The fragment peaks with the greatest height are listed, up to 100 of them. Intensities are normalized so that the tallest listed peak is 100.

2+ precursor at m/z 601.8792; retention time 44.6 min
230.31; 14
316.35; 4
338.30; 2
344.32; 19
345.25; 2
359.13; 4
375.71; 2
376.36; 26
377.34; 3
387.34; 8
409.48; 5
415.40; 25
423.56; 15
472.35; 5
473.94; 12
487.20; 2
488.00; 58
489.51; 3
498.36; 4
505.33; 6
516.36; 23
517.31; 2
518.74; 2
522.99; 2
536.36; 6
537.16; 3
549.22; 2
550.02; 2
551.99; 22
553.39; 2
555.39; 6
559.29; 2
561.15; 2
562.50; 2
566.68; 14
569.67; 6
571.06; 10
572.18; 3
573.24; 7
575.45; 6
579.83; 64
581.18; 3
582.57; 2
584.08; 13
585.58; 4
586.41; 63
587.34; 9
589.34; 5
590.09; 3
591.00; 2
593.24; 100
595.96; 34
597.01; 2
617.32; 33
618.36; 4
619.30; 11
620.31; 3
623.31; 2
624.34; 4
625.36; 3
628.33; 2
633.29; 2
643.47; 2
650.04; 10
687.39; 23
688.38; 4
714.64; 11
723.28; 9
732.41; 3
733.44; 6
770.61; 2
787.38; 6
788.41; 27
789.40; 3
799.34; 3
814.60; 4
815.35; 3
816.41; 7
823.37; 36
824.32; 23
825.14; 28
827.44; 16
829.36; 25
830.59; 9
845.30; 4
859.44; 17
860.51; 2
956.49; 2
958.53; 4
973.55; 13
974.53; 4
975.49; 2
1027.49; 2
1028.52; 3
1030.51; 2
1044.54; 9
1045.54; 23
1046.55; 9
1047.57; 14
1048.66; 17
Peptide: [TMT6plex]-NATTPLK[TMT6plex] - 99%
Precursor error: +0.2 ppm; Intensity explained: 44%; Stretches of unproven order: none
Annotated peaks: 316.35 -> a1; 344.32 -> b1 or y4++; 376.36 -> y1; 377.34 -> y1 13C; 387.34 -> a2; 415.40 -> b2; 472.35 -> y2-NH3; 488.00 -> a3; 489.51 -> y2; 498.36 -> b3-H2O; 516.36 -> b3; 517.31 -> b3 13C; 586.41 -> y3; 587.34 -> y3 13C; 593.24 -> prec-H2O++; 617.32 -> b4; 618.36 -> b4 13C; 687.39 -> y4; 688.38 -> y4 13C; 788.41 -> y5; 789.40 -> y5 13C; 827.44 -> b6; 859.44 -> y6; 860.51 -> y6 13C

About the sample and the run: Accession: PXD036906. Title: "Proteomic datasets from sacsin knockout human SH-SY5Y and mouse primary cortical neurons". Material from Mus musculus was analysed. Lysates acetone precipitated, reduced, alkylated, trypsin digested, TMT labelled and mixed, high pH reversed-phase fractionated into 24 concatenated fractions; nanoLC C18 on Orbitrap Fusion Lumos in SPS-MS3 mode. Digestion of the proteins employed trypsin. Fragmented by CID. The fragment scans are low resolution (about ±0.5 m/z).